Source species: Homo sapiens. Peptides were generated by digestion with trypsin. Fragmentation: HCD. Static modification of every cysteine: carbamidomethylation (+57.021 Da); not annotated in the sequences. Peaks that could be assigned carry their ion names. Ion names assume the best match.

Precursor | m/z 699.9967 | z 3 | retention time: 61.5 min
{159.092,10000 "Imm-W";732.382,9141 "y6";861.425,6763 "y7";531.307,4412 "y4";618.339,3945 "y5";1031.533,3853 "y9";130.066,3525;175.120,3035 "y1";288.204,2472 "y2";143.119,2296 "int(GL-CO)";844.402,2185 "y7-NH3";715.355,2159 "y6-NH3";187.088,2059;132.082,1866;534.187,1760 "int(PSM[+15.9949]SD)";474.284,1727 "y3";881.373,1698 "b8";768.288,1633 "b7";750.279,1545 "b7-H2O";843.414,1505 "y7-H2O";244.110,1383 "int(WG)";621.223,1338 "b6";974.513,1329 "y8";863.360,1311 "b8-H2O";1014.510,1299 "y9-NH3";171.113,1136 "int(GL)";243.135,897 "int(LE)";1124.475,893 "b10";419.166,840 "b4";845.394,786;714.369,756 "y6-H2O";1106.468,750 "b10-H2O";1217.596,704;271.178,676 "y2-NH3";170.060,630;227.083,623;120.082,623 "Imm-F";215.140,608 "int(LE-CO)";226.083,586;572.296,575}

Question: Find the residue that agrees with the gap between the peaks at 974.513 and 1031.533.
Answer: Peak-to-peak difference 57.020; matches glycine (G), residue mass 57.021.

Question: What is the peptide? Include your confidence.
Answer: SPSM[+15.9949]SDFLWGLENSGWLR (almost certain, 99%)